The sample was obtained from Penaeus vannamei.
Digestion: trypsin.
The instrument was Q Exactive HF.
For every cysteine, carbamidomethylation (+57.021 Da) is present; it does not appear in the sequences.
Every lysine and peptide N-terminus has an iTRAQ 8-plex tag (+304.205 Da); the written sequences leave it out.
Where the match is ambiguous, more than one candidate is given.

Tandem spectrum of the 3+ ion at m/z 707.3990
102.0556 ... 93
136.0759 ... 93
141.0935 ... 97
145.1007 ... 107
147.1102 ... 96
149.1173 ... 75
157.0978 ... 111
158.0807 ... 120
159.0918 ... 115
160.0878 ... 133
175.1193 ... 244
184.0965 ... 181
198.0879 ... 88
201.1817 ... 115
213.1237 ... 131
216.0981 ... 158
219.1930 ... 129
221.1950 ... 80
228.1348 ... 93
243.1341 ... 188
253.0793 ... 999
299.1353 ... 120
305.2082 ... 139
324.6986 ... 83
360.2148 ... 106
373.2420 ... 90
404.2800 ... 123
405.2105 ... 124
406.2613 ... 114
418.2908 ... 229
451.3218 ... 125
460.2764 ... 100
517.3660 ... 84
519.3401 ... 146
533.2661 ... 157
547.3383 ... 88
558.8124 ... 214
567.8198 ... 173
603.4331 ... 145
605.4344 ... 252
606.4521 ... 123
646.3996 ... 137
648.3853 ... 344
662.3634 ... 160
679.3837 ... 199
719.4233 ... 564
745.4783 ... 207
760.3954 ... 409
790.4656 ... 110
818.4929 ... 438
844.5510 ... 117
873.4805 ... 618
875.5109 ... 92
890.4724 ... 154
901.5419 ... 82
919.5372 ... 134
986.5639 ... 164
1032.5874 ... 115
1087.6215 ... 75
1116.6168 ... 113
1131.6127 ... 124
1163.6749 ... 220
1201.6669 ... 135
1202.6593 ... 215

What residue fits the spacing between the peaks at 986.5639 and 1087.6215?
The gap is 101.0576, which matches threonine (T), residue mass 101.0477.

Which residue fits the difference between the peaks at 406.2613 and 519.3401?
The spacing of 113.0788 matches leucine or isoleucine (L/I), whose residue mass is 113.0841.

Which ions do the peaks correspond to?
175.1193 -> y1, 405.2105 -> y3, 533.2661 -> y4, 760.3954 -> y6, 873.4805 -> y7, 986.5639 -> y8, 1087.6215 -> y9, 1201.6669 -> y10, 406.2613 -> b1, 519.3401 -> b2, 648.3853 -> b3, 719.4233 -> b4, 818.4929 -> b5, 919.5372 -> b6, 901.5419 -> b6-H2O, 1116.6168 -> b8-H2O, 102.0556 -> Imm-E

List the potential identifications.
* TIEAVTNTLLNLQTER 0.99

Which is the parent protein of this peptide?
Peptidase M28 domain-containing protein (C7M84_012067, A0A423SZY3), residues 345 to 360.

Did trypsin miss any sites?
No, none.

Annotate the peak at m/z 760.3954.
The ion at m/z 760.3954 is y6, corresponding to the last 6 residues (NLQTER), charge 1+.

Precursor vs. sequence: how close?
-1.9 ppm, based on a calculated m/z of 707.4003.